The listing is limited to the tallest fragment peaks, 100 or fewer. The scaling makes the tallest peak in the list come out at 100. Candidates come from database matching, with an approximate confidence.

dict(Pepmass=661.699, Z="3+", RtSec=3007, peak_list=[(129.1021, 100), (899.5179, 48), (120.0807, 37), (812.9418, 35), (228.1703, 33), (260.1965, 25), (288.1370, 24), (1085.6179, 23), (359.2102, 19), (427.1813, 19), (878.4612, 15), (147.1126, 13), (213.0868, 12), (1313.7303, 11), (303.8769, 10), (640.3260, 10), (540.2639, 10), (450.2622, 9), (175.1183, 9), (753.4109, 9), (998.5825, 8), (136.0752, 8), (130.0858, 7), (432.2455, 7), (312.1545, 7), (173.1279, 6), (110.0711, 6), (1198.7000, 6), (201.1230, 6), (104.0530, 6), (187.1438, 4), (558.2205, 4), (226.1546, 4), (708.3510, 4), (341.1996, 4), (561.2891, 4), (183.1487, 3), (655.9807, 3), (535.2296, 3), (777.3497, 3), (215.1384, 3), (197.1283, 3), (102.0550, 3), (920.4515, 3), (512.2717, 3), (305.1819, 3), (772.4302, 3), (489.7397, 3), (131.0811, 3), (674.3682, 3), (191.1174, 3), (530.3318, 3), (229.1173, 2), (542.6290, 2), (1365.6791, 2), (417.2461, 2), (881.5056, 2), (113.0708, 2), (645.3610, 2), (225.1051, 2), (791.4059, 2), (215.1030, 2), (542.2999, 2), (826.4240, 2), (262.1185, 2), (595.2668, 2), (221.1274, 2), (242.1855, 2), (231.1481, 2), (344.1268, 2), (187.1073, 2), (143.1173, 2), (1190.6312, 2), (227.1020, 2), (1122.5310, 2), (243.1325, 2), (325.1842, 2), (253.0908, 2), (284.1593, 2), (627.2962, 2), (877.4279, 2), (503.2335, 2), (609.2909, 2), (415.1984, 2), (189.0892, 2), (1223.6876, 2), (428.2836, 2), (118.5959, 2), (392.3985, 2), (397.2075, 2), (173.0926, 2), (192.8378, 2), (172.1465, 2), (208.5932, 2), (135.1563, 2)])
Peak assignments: [(102.06, "Imm-E"), (104.05, "Imm-M"), (129.10, "y1-H2O"), (130.09, "y1-NH3"), (147.11, "y1"), (173.13, "IS-CO internal"), (187.11, "SV internal"), (197.13, "VP internal"), (201.12, "IS internal"), (213.09, "PD internal"), (215.10, "DV internal"), (215.14, "IE-CO internal"), (226.15, "PK internal"), (228.17, "b2"), (229.12, "DI internal"), (242.19, "y2-H2O"), (243.13, "IE internal"), (260.20, "y2"), (284.16, "SVP internal"), (312.15, "PDV internal"), (341.20, "b3-H2O"), (344.13, "MPD internal"), (359.21, "b3"), (427.18, "PDVD internal"), (432.25, "y4"), (450.26, "y8²⁺"), (540.26, "PDVDI internal"), (542.30, "y15³⁺"), (561.29, "y5"), (627.30, "PDVDIS internal"), (640.33, "PKIEGD internal"), (674.37, "y6"), (812.94, "y15²⁺"), (878.46, "y16²⁺"), (881.51, "y8-H2O"), (899.52, "y8"), (998.58, "y9"), (1085.62, "y10"), (1198.70, "y11"), (1313.73, "y12")]
Peptide: VKMPDVDISVPKIEGDLK
Confidence: confident
Mods: none
Theoretical neutral mass: 1982.0758 Da
Explained intensity: 69%
Protein: Neuroblast differentiation-associated protein AHNAK (AHNAK, Q09666)
Position in protein: 5143-5160
Neutral mass: 1982.075 Da
Stretches of unproven order: V1-K2, P4-V6, P11-K12, G15-D16

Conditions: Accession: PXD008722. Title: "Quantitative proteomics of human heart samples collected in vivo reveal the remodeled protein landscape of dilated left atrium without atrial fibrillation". The biological material was derived from Homo sapiens. Experimental condition: material: right atrium biopsy; clinical group: mitral valve regurgitation; fraction: 9. Protein cleavage by trypsin. Note that the data were acquired on Q Exactive with HCD fragmentation.